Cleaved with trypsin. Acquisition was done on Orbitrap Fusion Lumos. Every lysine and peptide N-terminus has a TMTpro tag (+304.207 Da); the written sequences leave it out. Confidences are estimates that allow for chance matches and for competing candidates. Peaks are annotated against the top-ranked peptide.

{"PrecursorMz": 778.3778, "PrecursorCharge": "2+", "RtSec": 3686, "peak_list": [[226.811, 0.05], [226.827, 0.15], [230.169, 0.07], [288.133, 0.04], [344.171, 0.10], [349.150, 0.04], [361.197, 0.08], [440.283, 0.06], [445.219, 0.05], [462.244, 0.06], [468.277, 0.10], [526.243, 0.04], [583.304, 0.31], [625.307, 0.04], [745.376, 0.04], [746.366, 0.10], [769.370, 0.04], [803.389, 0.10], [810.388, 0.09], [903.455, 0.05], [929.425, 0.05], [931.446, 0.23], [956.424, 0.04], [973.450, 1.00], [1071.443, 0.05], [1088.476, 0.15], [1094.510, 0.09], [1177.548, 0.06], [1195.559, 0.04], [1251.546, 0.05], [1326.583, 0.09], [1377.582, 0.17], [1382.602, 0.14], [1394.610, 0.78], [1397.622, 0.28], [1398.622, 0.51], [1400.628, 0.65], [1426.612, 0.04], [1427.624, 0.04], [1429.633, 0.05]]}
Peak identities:
  361.197 y2 +WR
  462.244 y3 +T
  625.307 y4 +Y
  810.388 y6 +GQ
  973.450 y7 +Y
  1088.476 y8 +D
  468.277 b1 +Y
  583.304 b2 +D
  746.366 b3 +Y
  803.389 b4 +G
  931.446 b5 +Q
  1094.510 b6 +Y
  1195.559 b7 +T
  344.171 y2-NH3
  445.219 y3-NH3
  956.424 y7-NH3
  1071.443 y8-NH3
  1177.548 b7-H2O
  440.283 a1
  903.455 a5
  769.370 precursor-H2O^2+
  288.133 int TW
  349.150 int YGQ
Assignment: YDYGQYTWR
Conf.: 99%
Mods: only the fixed ones | Elemental formula: C67[13C]7H99N15[15N]2O20 | Calculated monoisotopic mass: 1554.7428 Da | Error: -1.1 ppm | Neutral mass: 1554.741 Da | Residues whose order the peaks leave open: W8-R9